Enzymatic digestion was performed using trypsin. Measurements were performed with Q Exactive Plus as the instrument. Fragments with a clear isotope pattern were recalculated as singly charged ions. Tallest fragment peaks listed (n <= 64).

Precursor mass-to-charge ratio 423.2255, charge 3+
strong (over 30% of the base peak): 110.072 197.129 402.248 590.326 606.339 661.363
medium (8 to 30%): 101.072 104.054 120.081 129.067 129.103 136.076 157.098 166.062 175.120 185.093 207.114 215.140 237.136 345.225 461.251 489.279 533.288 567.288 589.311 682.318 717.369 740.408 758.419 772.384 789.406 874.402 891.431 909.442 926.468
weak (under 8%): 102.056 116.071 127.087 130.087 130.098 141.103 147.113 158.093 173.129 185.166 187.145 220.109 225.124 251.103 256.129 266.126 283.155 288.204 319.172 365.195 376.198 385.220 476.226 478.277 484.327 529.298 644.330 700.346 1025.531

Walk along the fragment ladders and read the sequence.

The precursor has m/z 423.2255 and charge 3+, which gives a neutral mass of 1266.655 Da.

y series, C-terminal residue first, counted from water plus a proton (19.018):
y1 175.120: +156.102 = R
y2 288.204: +113.084 = L/I
y3 345.225: +57.021 = G
y4 402.248: +57.023 = G
y5 533.288: +131.040 = M
y7 789.406: +256.118 = a gap consistent with Q + Q
y8 926.468: +137.062 = H
y9 1025.531: +99.063 = V
The last y ion falls 242.13 short of MH+, which corresponds to possibly E + L/I, or K + N (order not shown)

Putting the steps together: [242.13 Da]VH[256.118 Da]MGGLR. This is not a full sequence. Read L as L or I.

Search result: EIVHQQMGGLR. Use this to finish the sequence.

EI accounts for the 242.13 gap (calc. 242.127).
QQ accounts for the 256.118 gap (calc. 256.117).
Total: 1266.650 Da calculated, 1266.655 Da from the precursor.

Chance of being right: 0.99
Fragment matches: [(402.248, "y4"), (110.072, "H immonium"), (175.120, "y1"), (717.369, "b6-H2O"), (533.288, "y5"), (926.468, "y8"), (215.140, "a2"), (789.406, "y7"), (104.054, "M immonium"), (237.136, "int VH"), (589.311, "b5-H2O"), (461.251, "b4-H2O"), (345.225, "y3"), (101.072, "Q immonium"), (909.442, "y8-NH3"), (772.384, "y7-NH3"), (158.093, "y1-NH3"), (266.126, "int HQ"), (478.277, "int IVHQ"), (385.220, "y4-NH3"), (102.056, "a1"), (288.204, "y2"), (365.195, "int VHQ"), (225.124, "b2-H2O"), (1025.531, "y9")]